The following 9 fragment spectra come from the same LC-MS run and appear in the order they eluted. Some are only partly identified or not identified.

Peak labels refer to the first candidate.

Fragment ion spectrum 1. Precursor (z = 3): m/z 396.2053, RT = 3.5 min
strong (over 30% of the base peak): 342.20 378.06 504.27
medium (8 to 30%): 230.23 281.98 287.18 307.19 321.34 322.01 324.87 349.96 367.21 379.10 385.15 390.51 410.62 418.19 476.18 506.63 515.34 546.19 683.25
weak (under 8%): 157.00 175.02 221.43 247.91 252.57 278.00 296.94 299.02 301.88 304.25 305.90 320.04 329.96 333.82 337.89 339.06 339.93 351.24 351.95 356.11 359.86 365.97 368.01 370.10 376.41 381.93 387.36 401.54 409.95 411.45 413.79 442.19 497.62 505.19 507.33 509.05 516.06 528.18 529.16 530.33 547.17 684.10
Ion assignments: 175.02: y1 | 418.19: y3 | 546.19: y4 | 683.25: y5 | 342.20: y5^2 | 410.62: y6^2 | 367.21: b1 | 504.27: b2 | 321.34: b3^2 | 385.15: b4^2 | 442.19: b5^2 | 506.63: b6^2 | 287.18: y2-NH3 | 476.18: a2 | 390.51: precursor-H2O^3 | 368.01: b1 iso1 | 505.19: b2 iso1 | 547.17: y4 iso1 | 684.10: y5 iso1
First choice: (+229.16)-HHHQNER, 95%
Mods: a TMT 6/10/11-plex tag on the N-terminus | Error: -1.2 ppm | Taxon: Mus musculus

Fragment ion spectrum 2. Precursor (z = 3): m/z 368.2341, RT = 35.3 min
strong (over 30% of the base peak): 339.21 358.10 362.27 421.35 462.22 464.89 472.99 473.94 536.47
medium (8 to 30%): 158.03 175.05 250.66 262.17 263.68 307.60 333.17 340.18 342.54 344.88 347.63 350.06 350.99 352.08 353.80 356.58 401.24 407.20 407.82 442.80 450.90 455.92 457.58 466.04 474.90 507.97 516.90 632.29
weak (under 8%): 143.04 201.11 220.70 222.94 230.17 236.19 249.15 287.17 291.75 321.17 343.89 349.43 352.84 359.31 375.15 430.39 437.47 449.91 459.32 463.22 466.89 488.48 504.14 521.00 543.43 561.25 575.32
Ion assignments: 175.05: y1 | 262.17: y2 | 375.15: y3 | 459.32: b2 | 421.35: b5^2 | 464.89: b6^2 | 455.92: b6-H2O^2 | 362.27: precursor-H2O^3
First choice: (+229.16)-TQRLLSR, 35% or (+229.16)-GIATRLSR, 30%
The evidence is split between these peptides.

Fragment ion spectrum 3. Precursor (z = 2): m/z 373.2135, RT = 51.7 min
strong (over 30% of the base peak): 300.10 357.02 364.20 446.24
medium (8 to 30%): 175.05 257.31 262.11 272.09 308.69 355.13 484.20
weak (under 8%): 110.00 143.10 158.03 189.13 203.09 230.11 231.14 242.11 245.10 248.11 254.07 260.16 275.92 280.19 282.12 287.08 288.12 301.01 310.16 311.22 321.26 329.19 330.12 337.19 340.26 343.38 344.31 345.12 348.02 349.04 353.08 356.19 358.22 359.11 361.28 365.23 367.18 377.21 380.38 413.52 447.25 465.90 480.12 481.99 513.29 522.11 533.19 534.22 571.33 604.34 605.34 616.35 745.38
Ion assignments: 175.05: y1 | 262.11: y2 | 446.24: y4 | 280.19: y5^2 | 616.35: y6 | 308.69: y6^2 | 300.10: b3 | 484.20: b5 | 571.33: b6 | 282.12: b3-H2O | 353.08: b4-H2O | 272.09: a3 | 364.20: precursor-H2O^2 | 447.25: y4 iso1
First choice: (+42.01)-SGIALSR, 70%

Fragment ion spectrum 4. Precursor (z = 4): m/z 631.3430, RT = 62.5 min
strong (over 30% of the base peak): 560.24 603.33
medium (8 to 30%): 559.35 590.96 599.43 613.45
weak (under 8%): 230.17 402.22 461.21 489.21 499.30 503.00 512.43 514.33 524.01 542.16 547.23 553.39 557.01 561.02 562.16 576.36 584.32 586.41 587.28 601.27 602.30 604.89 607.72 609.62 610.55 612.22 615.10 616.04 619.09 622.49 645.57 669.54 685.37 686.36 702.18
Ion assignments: no ion series assigned
First choice: no reliable match

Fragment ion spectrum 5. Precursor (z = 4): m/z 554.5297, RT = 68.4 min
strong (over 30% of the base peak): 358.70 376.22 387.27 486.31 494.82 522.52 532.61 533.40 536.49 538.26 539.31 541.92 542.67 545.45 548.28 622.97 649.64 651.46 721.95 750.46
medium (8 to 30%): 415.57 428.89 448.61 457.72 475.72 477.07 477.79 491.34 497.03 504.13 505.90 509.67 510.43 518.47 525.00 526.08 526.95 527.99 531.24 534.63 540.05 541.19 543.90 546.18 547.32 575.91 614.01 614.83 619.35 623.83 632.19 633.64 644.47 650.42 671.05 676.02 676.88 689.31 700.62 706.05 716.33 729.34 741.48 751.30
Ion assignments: no ion series assigned
First choice: unidentified

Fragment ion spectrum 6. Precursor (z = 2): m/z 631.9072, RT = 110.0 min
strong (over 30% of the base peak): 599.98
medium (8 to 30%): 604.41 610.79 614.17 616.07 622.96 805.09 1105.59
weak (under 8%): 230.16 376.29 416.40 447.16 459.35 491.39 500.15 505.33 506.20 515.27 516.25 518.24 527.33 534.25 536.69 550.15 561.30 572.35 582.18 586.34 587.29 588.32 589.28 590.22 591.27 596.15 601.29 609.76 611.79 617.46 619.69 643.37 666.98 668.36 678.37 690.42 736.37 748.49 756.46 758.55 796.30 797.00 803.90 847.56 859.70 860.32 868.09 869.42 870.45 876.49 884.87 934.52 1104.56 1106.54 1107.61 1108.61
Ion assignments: no ion series assigned
First choice: unidentified

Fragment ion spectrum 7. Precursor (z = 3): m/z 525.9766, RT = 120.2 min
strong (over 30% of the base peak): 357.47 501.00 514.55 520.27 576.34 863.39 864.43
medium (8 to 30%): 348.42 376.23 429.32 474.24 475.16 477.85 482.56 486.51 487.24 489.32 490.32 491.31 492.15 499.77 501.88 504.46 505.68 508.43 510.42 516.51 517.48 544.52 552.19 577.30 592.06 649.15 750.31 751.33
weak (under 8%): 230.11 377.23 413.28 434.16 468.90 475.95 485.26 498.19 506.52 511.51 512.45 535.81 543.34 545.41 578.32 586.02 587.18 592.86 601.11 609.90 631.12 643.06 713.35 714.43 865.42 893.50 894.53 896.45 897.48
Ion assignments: 376.23: y1 | 489.32: y2 | 576.34: y3 | 713.35: y4 | 357.47: y4^2 | 552.19: y7^2 | 474.24: b2 | 587.18: b3 | 750.31: b4 | 863.39: b5 | 501.00: b6^2 | 544.52: b7^2 | 520.27: precursor-H2O^3 | 377.23: y1 iso1 | 475.16: b2 iso1 | 490.32: y2 iso1
First choice: (+229.16)-EDLYLHSLK(+229.16), 85%
Mods: a TMT 6/10/11-plex tag on the N-terminus and a TMT 6/10/11-plex tag on K9 | Error: +0.4 ppm | Taxon: Mus musculus

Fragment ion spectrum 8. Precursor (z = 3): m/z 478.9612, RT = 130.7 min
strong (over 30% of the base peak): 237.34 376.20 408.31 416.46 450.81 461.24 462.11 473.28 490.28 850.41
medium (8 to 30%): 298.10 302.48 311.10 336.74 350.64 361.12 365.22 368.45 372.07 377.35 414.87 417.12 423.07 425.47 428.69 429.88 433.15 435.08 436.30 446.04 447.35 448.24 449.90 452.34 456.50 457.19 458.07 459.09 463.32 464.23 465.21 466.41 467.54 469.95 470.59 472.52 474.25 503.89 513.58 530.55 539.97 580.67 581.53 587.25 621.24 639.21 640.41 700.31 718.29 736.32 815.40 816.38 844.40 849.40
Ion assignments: no ion series assigned
First choice: no confident match

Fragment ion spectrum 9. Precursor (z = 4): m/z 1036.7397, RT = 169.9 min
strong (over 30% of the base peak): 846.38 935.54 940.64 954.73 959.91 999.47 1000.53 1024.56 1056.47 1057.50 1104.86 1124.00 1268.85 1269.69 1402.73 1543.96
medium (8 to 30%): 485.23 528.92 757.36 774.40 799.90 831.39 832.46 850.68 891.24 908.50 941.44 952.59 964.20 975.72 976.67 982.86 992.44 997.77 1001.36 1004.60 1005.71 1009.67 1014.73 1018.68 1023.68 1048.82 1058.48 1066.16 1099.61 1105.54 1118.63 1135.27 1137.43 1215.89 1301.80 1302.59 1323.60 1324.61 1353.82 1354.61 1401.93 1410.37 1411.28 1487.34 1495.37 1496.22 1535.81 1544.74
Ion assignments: no ion series assigned
First choice: unknown

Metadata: Sample species: Mus musculus. The study tests whether alternative complement pathway factor B (Cfb) is needed for sub-RPE deposit formation in Efemp1 R345W knock-in mice, a model with features of age-related macular degeneration. Eye proteomes from aged mice of different genotypes were compared by TMT11 multiplexed quantitative proteomics. All runs are fractions of one pooled labelled sample. Proteins were subjected to digestion with trypsin. For these measurements the instrument was Orbitrap Fusion Lumos and fragmentation was done by CID. Fragment tolerance: 0.5 m/z.